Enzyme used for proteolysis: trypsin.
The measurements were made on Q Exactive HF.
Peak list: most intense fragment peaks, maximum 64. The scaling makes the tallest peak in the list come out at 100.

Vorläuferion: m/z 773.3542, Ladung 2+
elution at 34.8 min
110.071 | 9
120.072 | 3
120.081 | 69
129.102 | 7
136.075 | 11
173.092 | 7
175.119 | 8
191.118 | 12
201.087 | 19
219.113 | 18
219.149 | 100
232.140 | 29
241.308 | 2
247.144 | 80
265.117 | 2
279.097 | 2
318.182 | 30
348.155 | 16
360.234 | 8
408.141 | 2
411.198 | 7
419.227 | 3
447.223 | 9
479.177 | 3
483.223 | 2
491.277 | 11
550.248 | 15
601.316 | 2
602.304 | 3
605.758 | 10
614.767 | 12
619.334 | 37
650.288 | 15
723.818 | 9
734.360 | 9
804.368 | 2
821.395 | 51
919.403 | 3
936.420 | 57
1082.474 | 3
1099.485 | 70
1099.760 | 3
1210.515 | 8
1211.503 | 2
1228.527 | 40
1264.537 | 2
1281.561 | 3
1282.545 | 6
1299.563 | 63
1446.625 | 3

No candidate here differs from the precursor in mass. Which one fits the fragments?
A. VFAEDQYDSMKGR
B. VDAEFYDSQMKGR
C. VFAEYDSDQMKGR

Best fit: C
b and y ions matched in the spectrum: 15 for A, 9 for B and 20 for C.

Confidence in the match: 0.99
Peak labels: 120.081 -> immonium F | 136.075 -> immonium Y | 173.092 -> internal AE-CO | 175.119 -> y1 | 191.118 -> internal FA-CO | 201.087 -> internal AE | 219.113 -> internal FA | 219.149 -> a2 | 232.140 -> y2 | 247.144 -> b2 | 279.097 -> internal YD | 318.182 -> b3 | 348.155 -> internal FAE | 360.234 -> y3 | 408.141 -> internal EYD | 411.198 -> y7²⁺ | 419.227 -> a4 | 447.223 -> b4 | 479.177 -> internal AEYD | 491.277 -> y4 | 550.248 -> y9²⁺ | 602.304 -> y5-NH3 | 605.758 -> y10-H2O²⁺ | 614.767 -> y10²⁺ | 619.334 -> y5 | 650.288 -> y11²⁺ | 723.818 -> y12²⁺ | 734.360 -> y6 | 804.368 -> y7-NH3 | 821.395 -> y7 | 919.403 -> y8-NH3 | 936.420 -> y8 | 1099.485 -> y9 | 1210.515 -> y10-H2O | 1211.503 -> y10-NH3 | 1228.527 -> y10 | 1281.561 -> y11-H2O | 1282.545 -> y11-NH3 | 1299.563 -> y11 | 1446.625 -> y12